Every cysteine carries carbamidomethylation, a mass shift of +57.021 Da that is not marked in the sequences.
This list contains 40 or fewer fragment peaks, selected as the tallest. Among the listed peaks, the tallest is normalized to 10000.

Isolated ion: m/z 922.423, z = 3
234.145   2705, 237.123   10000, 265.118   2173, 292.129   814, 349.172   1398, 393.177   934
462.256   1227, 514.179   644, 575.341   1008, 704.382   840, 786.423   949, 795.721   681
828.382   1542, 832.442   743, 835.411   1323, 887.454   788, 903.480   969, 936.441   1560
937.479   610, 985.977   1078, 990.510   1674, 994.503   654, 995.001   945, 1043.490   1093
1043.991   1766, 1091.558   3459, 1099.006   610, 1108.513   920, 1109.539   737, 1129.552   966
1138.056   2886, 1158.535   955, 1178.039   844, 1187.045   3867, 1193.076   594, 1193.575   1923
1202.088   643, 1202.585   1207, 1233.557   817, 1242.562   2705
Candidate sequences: {"TYQGTEDVSDARS(+79.97)AITSAQELLDSK": "95%"}
Elemental formula: C111H182N31O49P; Theoretical neutral mass: 2764.2440 Da; Explained intensity: 86%; Stretches of unproven order: T1-Y2, T5-E6, S9-D10, A11-I15, S24-K25
Fragment matches:
a(2): 237.123
y(22)(2+): 1187.045
y(10): 1091.558
y(22)-H3PO4(2+): 1138.056
y(2): 234.145
y(23)-NH3(2+): 1242.562
b(2): 265.118
y(19)(2+) M+1: 1043.991
y(9): 990.510
y(17)(2+): 936.441
y(3): 349.172
y(15)(2+): 835.411
y(4): 462.256
y(23)-H3PO4(2+) M+1: 1202.585
y(19)(2+): 1043.490
y(18)(2+): 985.977
y(5): 575.341
y(8): 903.480
y(21)(2+): 1158.535
y(15)-H3PO4(2+): 786.423
y(19)-H3PO4(2+) M+1: 995.001
b(3): 393.177
y(22)-H2O(2+): 1178.039
y(6): 704.382
int. YQ: 292.129
y(17)-H3PO4(2+): 887.454
y(7): 832.442
y(21)-H3PO4(2+): 1109.539
y(19)-H3PO4(2+): 994.503
y(23)-H3PO4(2+): 1202.088
y(20)-H2O(2+): 1099.006

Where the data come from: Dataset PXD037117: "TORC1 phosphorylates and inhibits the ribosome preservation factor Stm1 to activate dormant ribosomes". Species listed for the study: Saccharomyces cerevisiae and Homo sapiens. Spectra from Orbitrap Fusion Lumos.